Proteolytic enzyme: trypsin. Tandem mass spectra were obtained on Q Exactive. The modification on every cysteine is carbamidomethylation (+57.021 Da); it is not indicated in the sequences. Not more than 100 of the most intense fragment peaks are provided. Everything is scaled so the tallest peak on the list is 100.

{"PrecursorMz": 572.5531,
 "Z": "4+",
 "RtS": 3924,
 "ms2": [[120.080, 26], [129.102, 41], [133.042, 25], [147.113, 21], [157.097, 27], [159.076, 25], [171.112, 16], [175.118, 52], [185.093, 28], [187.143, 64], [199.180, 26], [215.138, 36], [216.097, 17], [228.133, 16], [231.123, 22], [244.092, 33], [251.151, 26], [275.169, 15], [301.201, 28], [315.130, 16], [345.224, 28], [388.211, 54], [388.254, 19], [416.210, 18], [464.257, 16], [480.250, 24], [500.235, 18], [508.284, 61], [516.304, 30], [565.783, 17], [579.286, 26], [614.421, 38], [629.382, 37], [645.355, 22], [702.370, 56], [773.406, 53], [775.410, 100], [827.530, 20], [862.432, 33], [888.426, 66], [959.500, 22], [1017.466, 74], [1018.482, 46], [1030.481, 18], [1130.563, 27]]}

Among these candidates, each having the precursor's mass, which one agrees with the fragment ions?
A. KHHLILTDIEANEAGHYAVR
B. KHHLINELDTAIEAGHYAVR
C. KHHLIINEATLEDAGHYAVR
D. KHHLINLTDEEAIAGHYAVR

Option C.

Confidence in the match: 0.99
Fragment annotation:
y9	1017.466
y8	888.426
y4	508.284
y6	702.370
int HHL	388.211
y7	773.406
y1	175.118
b5	629.382
int DAG	244.092
b4	516.304
y3	345.224
y10	1130.563
y5	645.355
y9-H2O²⁺	500.235
y10²⁺	565.783
int NEA	315.130